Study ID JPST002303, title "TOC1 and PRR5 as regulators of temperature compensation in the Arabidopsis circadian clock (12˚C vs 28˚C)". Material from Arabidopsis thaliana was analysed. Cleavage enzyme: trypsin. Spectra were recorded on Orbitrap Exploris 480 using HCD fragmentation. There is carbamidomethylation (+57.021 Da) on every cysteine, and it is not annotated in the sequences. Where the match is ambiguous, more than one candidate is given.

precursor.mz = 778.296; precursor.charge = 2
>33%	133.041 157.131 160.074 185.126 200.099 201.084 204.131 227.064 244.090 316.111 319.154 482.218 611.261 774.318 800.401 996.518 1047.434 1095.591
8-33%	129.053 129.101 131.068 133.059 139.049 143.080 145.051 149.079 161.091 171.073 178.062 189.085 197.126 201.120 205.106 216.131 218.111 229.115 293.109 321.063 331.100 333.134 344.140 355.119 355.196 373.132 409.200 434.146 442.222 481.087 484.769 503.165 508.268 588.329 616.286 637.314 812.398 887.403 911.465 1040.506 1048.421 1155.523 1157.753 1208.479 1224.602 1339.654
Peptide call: STCCCLYEYN[Deamidated]GK, highly likely
Modifications: deamidation on N10; Chemical formula: C63H94N16O24S3; Theoretical neutral mass: 1554.5789 Da; Explained intensity: 23%
Fragment matches: 129.101 y1-H2O; 133.041 imm C(cam); 161.091 a2; 171.073 b2-H2O; 189.085 b2; 204.131 y2; 319.154 y3; 331.100 b3-H2O; 482.218 y4; 611.261 y5; 774.318 y6; 887.403 y7; 1047.434 y8